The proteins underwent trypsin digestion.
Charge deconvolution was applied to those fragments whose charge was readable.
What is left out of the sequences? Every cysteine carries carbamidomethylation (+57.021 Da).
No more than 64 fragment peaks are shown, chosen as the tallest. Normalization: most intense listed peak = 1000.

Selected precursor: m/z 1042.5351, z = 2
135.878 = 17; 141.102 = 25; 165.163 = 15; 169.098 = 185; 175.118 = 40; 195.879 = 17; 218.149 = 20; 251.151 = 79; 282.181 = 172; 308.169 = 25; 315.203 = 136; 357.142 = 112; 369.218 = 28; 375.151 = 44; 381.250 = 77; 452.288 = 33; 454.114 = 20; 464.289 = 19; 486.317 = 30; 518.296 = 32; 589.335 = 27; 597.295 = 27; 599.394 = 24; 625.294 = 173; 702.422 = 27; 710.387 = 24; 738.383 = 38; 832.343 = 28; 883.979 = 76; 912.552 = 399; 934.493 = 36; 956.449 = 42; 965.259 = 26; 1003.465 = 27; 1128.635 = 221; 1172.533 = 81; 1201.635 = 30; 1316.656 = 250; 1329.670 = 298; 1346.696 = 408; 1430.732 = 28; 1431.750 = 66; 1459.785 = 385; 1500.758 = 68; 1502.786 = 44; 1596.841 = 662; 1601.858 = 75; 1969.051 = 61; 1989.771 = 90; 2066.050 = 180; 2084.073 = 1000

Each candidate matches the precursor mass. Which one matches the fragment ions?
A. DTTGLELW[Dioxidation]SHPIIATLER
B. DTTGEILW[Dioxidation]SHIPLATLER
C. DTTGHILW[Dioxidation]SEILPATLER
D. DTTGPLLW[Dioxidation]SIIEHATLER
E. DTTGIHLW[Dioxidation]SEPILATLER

Option E. The counts of b and y ions that match are 11 for A, 10 for B, 15 for C, 8 for D and 17 for E.

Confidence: 0.90
Fragment matches: y_1+ (175.118), internal IH (251.151), b_4-H2O+ (357.142), b_4+ (375.151), y_4+ (518.296), y_5+ (589.335), b_6+ (625.294), y_6+ (702.422), a_7+ (710.387), b_7+ (738.383), y_15++ (883.979), y_8+ (912.552), y_16++ (934.493), b_8+ (956.449), y_10+ (1128.635), b_10+ (1172.533), y_11-NH3+ (1329.670), y_11+ (1346.696), y_12+ (1459.785), y_13+ (1596.841), y_17+ (1969.051), precursor+ (2084.073)